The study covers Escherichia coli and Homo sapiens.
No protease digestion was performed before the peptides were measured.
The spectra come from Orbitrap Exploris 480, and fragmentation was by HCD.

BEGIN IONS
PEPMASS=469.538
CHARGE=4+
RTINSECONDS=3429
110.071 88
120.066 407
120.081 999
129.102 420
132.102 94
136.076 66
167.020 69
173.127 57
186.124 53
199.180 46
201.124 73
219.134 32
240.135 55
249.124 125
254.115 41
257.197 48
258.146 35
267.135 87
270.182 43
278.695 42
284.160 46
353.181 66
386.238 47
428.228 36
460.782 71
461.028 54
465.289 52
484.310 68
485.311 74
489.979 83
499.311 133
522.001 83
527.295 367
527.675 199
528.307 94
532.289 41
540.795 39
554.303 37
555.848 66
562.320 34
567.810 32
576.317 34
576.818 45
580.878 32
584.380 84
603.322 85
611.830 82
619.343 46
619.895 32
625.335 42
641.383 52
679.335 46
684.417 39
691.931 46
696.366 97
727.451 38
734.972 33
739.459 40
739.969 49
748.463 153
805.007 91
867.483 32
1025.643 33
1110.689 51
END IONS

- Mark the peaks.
    120.066 y1 +T
  267.135 y2 +F
  257.197 b2 +KK
  129.102 b2++
  386.238 b3 +E
  485.311 b4 +V
  584.380 b5 +V
  499.311 b9++
  1110.689 b10 +L
  555.848 b10++
  619.895 b11++ +K
  691.931 b13++ +GS
  748.463 b14++ +L
  805.007 b15++ +L
  249.124 y2-H2O
  562.320 y5-H2O
  619.343 y6-H2O
  867.483 b8-NH3
  739.459 b14-H2O++
  173.127 int(SL-CO)
  186.124 int(GK)
  201.124 int(SL)
  240.135 int(KE-H2O)
  258.146 int(KE)
  120.081 imm. F

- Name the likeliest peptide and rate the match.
  KKEVVGKDLLKGSLLFT
Confidence: 99%
Alternative assignments: none in contention

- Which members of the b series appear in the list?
  b2, b3, b4, b5, b9, b10, b11, b13, b14 and b15.

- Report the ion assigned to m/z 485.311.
  m/z 485.311 = b4; the first 4 residues (KKEV), charge 1+.

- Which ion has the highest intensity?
  Ion: imm. F. m/z: 120.081. Corresponds to the immonium ion of phenylalanine.